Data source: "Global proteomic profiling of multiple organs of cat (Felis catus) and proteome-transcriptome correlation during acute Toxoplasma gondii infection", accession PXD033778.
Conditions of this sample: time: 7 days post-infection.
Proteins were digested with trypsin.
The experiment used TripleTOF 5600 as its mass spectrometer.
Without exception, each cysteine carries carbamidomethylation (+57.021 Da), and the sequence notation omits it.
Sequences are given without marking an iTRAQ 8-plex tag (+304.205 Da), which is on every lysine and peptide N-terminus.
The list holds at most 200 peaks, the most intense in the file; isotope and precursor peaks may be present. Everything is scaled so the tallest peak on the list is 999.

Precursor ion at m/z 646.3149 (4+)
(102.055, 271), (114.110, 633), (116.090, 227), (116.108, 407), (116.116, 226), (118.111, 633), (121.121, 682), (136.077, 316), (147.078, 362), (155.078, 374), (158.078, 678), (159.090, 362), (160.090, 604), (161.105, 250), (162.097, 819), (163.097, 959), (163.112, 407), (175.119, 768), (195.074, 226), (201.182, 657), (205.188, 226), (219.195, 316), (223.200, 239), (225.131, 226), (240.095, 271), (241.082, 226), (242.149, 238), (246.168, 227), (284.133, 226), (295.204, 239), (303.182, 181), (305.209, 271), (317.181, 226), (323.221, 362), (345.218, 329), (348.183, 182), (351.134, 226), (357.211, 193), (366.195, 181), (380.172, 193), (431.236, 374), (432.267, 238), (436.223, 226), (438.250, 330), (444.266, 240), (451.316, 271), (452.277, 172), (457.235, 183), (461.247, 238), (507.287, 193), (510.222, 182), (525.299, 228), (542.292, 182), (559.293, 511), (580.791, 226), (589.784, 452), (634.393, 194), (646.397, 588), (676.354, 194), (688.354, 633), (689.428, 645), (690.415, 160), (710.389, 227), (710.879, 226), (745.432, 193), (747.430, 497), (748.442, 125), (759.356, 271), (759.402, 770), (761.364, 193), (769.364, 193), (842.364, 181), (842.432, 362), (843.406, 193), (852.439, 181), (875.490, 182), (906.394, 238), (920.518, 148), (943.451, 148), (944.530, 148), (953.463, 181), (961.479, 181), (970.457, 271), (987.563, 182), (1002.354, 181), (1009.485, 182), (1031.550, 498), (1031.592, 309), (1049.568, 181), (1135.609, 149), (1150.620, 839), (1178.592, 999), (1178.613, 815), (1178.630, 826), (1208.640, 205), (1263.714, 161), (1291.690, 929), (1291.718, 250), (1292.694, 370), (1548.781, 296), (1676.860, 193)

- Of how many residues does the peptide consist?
  Peptide length = 19 residues.

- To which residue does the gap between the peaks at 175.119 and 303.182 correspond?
  For a gap of 128.063, the match is glutamine (Q), with residue mass 128.059.

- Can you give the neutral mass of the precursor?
  Mass (neutral) 2581.230 Da, computed as (m/z − 1.00728) × 4.

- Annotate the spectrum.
  175.119  y1 +R
303.182  y2 +Q
431.236  y3 +Q
559.293  y4 +Q
906.394  y7 +M(+15.99)AE
689.428  b3 +RLD
345.218  b3 2+
875.490  b5 +GE
438.250  b5 2+
1049.568  b7 +SS
1178.592  b8 +E
1291.690  b9 +L
1548.781  b11 +QE
1676.860  b12 +Q
944.530  b6-H2O
1031.550  b7-H2O
580.791  b8-H2O 2+
102.055  imm. E
114.110  reporter
116.108  reporter
116.116  reporter
118.111  reporter
121.121  reporter
1292.694  b9 13C

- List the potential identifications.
  1. RLDGESSELQEQM(+15.99)AEQQQR, very high, 99%

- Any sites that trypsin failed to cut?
  After R1; 1 in total.

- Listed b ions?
  b3, b5, b7, b8, b9, b11 and b12.